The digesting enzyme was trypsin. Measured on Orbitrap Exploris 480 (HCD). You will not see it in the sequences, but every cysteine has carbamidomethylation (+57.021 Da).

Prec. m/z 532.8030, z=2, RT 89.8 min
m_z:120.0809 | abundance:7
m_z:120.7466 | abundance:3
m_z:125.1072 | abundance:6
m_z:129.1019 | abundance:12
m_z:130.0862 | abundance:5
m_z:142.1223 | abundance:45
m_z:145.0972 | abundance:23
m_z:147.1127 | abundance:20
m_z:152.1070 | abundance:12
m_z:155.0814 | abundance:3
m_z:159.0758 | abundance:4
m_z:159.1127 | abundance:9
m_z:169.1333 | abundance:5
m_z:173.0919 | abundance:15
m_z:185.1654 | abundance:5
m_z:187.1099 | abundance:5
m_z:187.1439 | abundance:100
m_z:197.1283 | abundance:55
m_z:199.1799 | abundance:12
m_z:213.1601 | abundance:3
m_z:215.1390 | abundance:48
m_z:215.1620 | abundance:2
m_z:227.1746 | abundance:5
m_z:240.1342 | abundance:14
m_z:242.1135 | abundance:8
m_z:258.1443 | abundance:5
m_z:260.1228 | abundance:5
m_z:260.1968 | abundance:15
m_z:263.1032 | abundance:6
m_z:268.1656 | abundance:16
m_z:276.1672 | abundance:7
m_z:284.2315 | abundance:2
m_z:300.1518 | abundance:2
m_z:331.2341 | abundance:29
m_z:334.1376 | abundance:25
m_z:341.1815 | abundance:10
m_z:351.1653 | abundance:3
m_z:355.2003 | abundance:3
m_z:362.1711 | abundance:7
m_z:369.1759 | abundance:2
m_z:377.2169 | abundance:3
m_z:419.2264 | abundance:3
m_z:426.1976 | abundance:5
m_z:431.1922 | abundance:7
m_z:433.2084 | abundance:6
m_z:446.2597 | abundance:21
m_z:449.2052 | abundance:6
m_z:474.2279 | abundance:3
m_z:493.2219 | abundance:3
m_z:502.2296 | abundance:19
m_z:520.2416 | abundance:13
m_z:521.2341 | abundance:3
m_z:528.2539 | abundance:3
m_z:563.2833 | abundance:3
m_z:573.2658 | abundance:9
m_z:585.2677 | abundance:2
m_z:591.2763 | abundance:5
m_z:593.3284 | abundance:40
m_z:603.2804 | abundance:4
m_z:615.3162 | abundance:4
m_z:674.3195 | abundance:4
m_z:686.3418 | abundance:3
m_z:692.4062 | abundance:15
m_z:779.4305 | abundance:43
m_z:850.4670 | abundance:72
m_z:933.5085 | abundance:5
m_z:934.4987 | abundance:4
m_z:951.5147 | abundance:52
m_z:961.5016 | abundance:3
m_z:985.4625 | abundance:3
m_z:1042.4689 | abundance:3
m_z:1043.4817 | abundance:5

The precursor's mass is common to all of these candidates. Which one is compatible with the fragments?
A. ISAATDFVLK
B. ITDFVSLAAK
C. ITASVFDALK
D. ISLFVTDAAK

ITASVFDALK, option C. The number of matched b and y ions is 3 for A, 4 for B, 9 for C and 2 for D.

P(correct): 0.99
Assigned peaks: {"a2": 187.1439, "y8": 850.4670, "b2-H2O": 197.1283, "y9": 951.5147, "b2": 215.1390, "y7": 779.4305, "y5": 593.3284, "y3": 331.2341, "int FDA": 334.1376, "int TA-CO": 145.0972, "y4": 446.2597, "y1": 147.1127, "b3-H2O": 268.1656, "int TA": 173.0919, "y2": 260.1968, "int ASV-H2O": 240.1342, "y1-H2O": 129.1019, "int TAS-H2O": 242.1135, "int VFD": 362.1711, "imm. F": 120.0809, "int SVFD": 449.2052, "int VFDA": 433.2084, "int FD": 263.1032, "int TAS": 260.1228, "y9-H2O": 933.5085, "y1-NH3": 130.0862, "int ASV": 258.1443, "int AS": 159.0758, "b4-H2O": 355.2003, "int TA-H2O": 155.0814}